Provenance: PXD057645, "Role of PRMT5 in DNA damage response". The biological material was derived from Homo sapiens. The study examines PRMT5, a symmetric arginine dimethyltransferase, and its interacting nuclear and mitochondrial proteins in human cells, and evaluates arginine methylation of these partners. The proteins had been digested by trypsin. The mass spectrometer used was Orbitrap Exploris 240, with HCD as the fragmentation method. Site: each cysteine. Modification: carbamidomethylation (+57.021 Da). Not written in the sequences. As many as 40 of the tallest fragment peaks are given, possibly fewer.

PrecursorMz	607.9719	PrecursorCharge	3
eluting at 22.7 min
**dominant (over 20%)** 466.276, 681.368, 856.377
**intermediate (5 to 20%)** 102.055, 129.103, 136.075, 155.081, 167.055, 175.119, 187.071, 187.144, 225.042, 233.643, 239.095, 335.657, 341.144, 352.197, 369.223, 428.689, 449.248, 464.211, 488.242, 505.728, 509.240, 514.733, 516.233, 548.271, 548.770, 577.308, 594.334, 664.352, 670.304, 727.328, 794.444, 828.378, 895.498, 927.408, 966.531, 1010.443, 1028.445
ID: AR(me)GGCPGGEATLSQPPPR
How sure: 0.85
Modified residues: methylation on R2; Chemical formula: C75H124N26O25S; Calculated monoisotopic mass: 1820.8952 Da; Precursor mass error: -0.7 ppm; Intensity explained: 85%; Precursor neutral mass: 1820.894 Da; Order not fixed by the main ion series: A1-C5, P6-G7
Assignments: 466.276 (y4) | 681.368 (y6) | 856.377 (b9) | 369.223 (y3) | 505.728 (b11-H2O^2) | 233.643 (y4^2) | 516.233 (b5) | 428.689 (b9^2) | 895.498 (y8) | 794.444 (y7) | 175.119 (y1) | 727.328 (b8) | 1010.443 (b11-H2O) | 927.408 (b10) | 449.248 (y4-NH3) | 341.144 (int(PGGE)) | 464.211 (b10^2) | 488.242 (a5) | 670.304 (b7) | 577.308 (y5-NH3) | 966.531 (y9) | 155.081 (int(PG)) | 352.197 (y3-NH3) | 187.071 (int(GE)) | 594.334 (y5) | 335.657 (b7^2) | 828.378 (a9) | 514.733 (b11^2) | 102.055 (Imm-E)